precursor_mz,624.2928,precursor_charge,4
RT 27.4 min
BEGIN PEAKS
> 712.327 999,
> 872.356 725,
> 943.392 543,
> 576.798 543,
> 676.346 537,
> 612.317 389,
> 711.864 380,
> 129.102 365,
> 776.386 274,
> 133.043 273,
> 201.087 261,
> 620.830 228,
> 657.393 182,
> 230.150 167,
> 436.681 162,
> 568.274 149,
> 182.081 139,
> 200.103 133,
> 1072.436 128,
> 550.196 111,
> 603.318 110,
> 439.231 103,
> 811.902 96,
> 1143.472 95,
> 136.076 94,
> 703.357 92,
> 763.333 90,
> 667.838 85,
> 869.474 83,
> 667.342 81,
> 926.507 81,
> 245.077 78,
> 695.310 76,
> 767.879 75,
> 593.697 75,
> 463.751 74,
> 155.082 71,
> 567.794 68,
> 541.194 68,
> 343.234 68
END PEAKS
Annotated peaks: y1+ 182.081; y3+ 439.231; y4+ 568.274; y6+ 712.327; y7+ 872.356; y7++ 436.681; y8+ 943.392; y9+ 1072.436; y10+ 1143.472; b2+ 230.150; b3+ 343.234; b6+ 657.393; b8+ 869.474; b9++ 463.751; b11++ 576.798; b12++ 612.317; b13++ 676.346; b14++ 711.864; b15++ 776.386; b16++ 811.902; b11-H2O++ 567.794; b12-H2O++ 603.318; b13-H2O++ 667.342; b13-NH3++ 667.838; b14-NH3++ 703.357; b15-NH3++ 767.879; int(GP) 155.082; int(AQ) 200.103; int(EA) 201.087; imm(C(cam)) 133.043; imm(Y) 136.076
Plausible peptides:
1. TKIKADPDGPEAQAEAC[+57.0215]SGERTY	confident
Chemical formula: C103H164N30O40S | Calculated monoisotopic mass: 2493.1442 Da | Observed mass: 2493.142 Da | Residues whose order the peaks leave open: T1-K2, K4-D6, P7-D8, P10-E11, S18-G19, R21-T22

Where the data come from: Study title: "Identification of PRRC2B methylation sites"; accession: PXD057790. Sample organism: Homo sapiens. Experimental condition: strain: HEK 293T; extract: chymotrypsin digest. Proteolysis was carried out with chymotrypsin. Peptides were fragmented with HCD and the spectra were recorded on Q Exactive.